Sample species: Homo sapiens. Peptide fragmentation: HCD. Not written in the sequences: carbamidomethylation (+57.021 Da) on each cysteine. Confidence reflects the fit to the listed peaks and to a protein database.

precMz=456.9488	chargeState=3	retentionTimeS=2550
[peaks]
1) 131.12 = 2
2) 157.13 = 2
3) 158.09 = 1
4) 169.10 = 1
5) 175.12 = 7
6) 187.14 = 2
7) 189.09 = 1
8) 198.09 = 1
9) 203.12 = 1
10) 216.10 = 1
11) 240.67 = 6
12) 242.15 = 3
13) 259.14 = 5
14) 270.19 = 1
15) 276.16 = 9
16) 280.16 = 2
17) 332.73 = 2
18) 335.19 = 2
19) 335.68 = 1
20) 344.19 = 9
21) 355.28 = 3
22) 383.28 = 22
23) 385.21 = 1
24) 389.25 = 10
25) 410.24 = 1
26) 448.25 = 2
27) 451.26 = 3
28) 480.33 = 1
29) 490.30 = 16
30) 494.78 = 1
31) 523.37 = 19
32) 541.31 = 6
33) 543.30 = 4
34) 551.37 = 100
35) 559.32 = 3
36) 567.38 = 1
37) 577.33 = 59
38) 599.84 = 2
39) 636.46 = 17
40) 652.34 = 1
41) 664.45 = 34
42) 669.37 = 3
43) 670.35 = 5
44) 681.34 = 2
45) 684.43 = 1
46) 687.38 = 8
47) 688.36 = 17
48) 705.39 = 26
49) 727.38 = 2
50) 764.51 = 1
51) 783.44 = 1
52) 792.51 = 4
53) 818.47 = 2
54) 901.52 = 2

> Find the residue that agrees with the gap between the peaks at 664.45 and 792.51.
They sit 128.06 apart, and that matches glutamine (Q) (residue mass 128.06).

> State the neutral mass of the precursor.
The expression (m/z − 1.00728) × 3 evaluates to 1367.825 Da.

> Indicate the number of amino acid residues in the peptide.
12 residues in total.

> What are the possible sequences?
RLLPALQSTITR
Certainty: 0.99

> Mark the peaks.
158.09 = y(1)-17, 169.10 = PA internal, 175.12 = y(1), 189.09 = ST internal, 198.09 = QS-18 internal, 216.10 = QS internal, 240.67 = b(4)^2, 242.15 = LQ internal, 259.14 = y(2)-17, 270.19 = b(2), 276.16 = y(2), 280.16 = y(5)-18^2, 332.73 = b(6)^2, 344.19 = y(6)-18^2, 355.28 = a(3), 383.28 = b(3), 389.25 = y(3), 410.24 = PALQ internal, 480.33 = b(4), 490.30 = y(4), 523.37 = a(5), 551.37 = b(5), 559.32 = y(5)-18, 577.33 = y(5), 636.46 = a(6), 664.45 = b(6), 687.38 = y(6)-18, 688.36 = y(6)-17, 705.39 = y(6), 764.51 = a(7), 792.51 = b(7), 818.47 = y(7)

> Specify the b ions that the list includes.
b2, b3, b4, b5, b6 and b7.

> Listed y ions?
y1, y2, y3, y4, y5, y6 and y7.

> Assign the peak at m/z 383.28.
Peak at m/z 383.28, assigned b(3): the first 3 residues (RLL), charge 1+.

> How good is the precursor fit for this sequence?
The error is -0.2 ppm relative to the theoretical m/z of 456.9489.